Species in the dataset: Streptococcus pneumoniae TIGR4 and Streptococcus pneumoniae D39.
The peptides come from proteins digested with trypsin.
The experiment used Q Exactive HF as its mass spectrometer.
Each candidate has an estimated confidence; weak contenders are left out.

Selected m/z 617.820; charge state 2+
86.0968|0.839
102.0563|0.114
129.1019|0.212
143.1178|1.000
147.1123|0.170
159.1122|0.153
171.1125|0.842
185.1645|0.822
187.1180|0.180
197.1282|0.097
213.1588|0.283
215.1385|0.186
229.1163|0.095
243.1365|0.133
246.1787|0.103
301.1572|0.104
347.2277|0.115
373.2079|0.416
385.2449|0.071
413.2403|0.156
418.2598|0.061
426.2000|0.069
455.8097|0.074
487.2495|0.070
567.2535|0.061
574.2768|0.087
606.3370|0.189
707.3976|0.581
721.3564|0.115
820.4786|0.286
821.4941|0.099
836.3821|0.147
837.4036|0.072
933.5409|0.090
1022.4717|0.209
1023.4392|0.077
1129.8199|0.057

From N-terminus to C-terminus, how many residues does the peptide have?
It contains 11 residues.

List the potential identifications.
IVSVDFSNPEK
Estimated probability: 99%

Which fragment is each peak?
y1 147.11 | y3 373.21 | y4 487.25 | y5 574.28 | y6 721.36 | y7 836.38 | y9 1022.47 | b2 213.16 | y1-H2O 129.10 | a2 185.16 | imm. L/I 86.10

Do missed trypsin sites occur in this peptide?
Zero missed sites.

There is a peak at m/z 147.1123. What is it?
The peak at m/z 147.1123 is the ion y1, which here means the last residue (K), charge 1+.

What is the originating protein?
Cell wall-associated serine protease PrtA (prtA, A0A0H2ZRA8, Streptococcus pneumoniae), residues 1190 to 1200.

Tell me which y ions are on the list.
y1, y3, y4, y5, y6, y7 and y9.